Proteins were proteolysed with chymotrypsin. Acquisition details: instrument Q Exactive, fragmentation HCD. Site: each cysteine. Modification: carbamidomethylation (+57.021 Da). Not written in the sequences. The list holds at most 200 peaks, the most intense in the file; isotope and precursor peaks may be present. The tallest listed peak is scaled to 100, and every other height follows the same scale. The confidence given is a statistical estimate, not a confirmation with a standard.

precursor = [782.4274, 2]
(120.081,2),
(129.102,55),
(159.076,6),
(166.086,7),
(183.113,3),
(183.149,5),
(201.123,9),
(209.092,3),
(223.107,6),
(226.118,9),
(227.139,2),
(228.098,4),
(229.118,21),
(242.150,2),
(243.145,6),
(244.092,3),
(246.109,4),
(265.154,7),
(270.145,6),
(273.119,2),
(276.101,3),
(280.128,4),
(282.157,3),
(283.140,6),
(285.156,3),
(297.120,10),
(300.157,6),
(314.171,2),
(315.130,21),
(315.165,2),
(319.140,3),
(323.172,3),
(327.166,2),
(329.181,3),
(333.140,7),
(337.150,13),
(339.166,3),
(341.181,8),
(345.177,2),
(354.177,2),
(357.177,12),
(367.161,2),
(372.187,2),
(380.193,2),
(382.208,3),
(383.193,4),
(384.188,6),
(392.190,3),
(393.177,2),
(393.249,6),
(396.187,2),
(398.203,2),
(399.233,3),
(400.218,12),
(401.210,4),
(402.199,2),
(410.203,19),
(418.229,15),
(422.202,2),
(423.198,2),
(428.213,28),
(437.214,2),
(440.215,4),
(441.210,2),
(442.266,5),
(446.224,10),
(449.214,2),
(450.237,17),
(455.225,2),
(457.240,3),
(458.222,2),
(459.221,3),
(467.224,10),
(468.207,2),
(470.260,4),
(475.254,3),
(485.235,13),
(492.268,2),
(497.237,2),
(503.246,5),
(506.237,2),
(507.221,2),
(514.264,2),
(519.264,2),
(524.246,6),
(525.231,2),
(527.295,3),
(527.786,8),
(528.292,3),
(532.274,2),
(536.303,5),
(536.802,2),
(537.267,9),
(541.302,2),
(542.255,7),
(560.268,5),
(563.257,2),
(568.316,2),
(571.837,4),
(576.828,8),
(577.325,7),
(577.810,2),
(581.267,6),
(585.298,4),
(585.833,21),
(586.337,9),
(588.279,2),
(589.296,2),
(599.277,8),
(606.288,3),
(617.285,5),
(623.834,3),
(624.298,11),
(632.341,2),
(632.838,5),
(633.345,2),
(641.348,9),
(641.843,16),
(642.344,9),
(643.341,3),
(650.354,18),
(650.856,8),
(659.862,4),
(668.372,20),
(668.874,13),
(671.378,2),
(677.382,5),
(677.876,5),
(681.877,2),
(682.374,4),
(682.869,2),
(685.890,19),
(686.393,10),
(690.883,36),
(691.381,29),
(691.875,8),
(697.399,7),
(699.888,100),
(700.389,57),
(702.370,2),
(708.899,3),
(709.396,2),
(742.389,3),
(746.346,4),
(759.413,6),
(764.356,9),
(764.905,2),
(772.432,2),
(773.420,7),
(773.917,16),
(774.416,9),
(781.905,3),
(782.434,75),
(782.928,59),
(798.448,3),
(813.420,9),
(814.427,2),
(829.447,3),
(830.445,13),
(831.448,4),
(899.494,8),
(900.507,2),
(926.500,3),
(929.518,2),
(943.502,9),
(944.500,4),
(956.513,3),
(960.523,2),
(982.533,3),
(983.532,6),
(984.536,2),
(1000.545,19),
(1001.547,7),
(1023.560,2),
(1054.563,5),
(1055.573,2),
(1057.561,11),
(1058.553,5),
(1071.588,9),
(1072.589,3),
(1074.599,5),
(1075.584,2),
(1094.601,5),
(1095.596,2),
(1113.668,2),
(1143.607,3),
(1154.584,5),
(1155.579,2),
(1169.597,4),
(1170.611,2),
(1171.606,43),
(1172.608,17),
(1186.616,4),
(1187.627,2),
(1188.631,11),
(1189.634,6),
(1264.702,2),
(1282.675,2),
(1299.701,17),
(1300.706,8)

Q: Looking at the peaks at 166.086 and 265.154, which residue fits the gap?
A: Peak-to-peak difference 99.068; matches valine (V), residue mass 99.068.

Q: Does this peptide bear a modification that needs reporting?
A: Negative.

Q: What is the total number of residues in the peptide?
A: It has 15 residues.

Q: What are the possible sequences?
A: LDAGLARTTTGNKVF
Match confidence: secure, 99%

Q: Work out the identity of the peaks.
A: 120.081 imm F, 159.076 internal TG, 166.086 y1, 201.123 a2, 229.118 b2, 242.150 internal AGL, 243.145 internal NK, 244.092 internal DAG, 265.154 y2, 273.119 internal TGN, 300.157 b3, 329.181 a4, 339.166 b4-H2O, 357.177 b4, 393.249 y3, 399.233 internal GNKV, 442.266 a5, 470.260 b5, 541.302 b6, 641.348 b13-H2O^2, 641.843 b13-NH3^2, 642.344 b13-NH3^2 M+1, 650.354 b13^2, 650.856 b13^2 M+1, 659.862 y13-NH3^2, 668.372 y13^2, 668.874 y13^2 M+1, 690.883 b14-H2O^2, 691.381 b14-H2O^2 M+1, 697.399 b7, 699.888 b14^2, 700.389 b14^2 M+1, 773.420 prec-H2O^2, 773.917 prec-NH3^2, 774.416 prec-NH3^2 M+1, 798.448 b8, 899.494 b9, 982.533 b10-H2O, 1000.545 b10, 1001.547 b10 M+1, 1023.560 y9, 1057.561 b11, 1094.601 y10, 1095.596 y10 M+1, 1143.607 a12, 1154.584 b12-NH3, 1155.579 b12-NH3 M+1, 1171.606 b12, 1172.608 b12 M+1, 1264.702 y12, 1282.675 b13-NH3, 1299.701 b13, 1300.706 b13 M+1

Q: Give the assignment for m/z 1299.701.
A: Peak at m/z 1299.701, assigned b13: the first 13 residues (LDAGLARTTTGNK), charge 1+.

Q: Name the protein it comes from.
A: Large ribosomal subunit protein uL18 (RPL5, P46777), residues 146 to 160.

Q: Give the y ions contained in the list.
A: y1, y2, y3, y9, y10, y12 and y13.

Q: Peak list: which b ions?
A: b2, b3, b4, b5, b6, b7, b8, b9, b10, b11, b12, b13 and b14.